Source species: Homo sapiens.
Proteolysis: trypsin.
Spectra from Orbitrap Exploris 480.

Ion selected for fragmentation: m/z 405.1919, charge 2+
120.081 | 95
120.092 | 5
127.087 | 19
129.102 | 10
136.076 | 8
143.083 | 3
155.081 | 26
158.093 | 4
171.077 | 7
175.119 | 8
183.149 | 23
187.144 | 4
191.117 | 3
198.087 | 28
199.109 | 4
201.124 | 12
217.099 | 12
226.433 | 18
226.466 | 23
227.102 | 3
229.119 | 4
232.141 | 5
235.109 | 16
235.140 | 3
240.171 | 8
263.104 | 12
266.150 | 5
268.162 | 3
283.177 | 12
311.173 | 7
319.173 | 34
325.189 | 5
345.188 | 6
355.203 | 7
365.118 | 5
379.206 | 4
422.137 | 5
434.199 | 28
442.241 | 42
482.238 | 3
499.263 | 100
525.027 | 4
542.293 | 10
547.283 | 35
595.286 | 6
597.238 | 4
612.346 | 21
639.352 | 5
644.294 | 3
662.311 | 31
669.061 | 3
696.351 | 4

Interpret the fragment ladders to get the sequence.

Since the precursor at m/z 405.1919 has charge 2+, its neutral mass is 808.369 Da.

y series from the C-terminal end, starting value H2O + H+ (19.018):
y1 175.119: +156.101 = R
y2 232.141: +57.022 = G
y3 319.173: +87.032 = S
y4 434.199: +115.026 = D
y5 547.283: +113.084 = L/I
y6 662.311: +115.028 = D
Remainder from the last y ion to MH+: 147.07 = F

Matched to FDIDSGR, 808.372 Da calc. Note that the steps do not separate L from I.

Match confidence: secure
Fragment annotation:
175.119: y1 +R
232.141: y2 +G
319.173: y3 +S
434.199: y4 +D
547.283: y5 +I
662.311: y6 +D
263.104: b2 +FD
158.093: y1-NH3
644.294: y6-H2O
235.109: a2
120.081: imm F